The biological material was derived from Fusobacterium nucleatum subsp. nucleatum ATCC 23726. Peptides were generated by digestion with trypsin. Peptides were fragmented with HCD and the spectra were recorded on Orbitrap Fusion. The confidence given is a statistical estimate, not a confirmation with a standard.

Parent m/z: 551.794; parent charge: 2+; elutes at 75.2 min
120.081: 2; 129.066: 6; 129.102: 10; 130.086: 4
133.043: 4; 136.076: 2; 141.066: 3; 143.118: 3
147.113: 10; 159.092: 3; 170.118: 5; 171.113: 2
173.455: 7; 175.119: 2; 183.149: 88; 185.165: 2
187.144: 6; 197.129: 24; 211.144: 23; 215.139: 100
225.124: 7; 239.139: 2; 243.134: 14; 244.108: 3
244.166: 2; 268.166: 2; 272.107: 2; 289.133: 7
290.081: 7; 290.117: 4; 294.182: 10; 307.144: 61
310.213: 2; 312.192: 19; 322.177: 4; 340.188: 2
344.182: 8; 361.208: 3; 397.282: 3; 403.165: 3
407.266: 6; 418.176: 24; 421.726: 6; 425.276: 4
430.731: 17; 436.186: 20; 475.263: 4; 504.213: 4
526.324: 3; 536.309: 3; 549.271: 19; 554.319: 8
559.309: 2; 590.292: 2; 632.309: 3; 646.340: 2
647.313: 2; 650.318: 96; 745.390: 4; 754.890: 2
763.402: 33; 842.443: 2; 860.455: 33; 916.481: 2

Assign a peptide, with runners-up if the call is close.
1) ELPITLEC[Carbamidomethyl]K	very high, 99%

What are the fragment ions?
147.11 y1; 307.14 y2; 436.19 y3; 549.27 y4; 650.32 y5; 763.40 y6; 860.46 y7; 430.73 y7++; 243.13 b2; 340.19 b3; 554.32 b5; 129.10 y1-H2O; 130.09 y1-NH3; 289.13 y2-H2O; 290.12 y2-NH3; 418.18 y3-H2O; 632.31 y5-H2O; 745.39 y6-H2O; 842.44 y7-H2O; 421.73 y7-H2O++; 225.12 b2-H2O; 322.18 b3-H2O; 536.31 b5-H2O; 215.14 a2; 312.19 a3; 526.32 a5; 183.15 internal LP-CO; 211.14 internal LP; 290.08 internal EC[Carbamidomethyl]; 344.18 internal TLE; 403.17 internal LEC[Carbamidomethyl]; 425.28 internal LPIT; 504.21 internal TLEC[Carbamidomethyl]; 133.04 immonium C(cam)

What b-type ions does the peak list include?
b2, b3 and b5.

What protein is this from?
Flavin reductase like domain-containing protein (HMPREF0397_0012, D5R9X7), residues 120 to 128.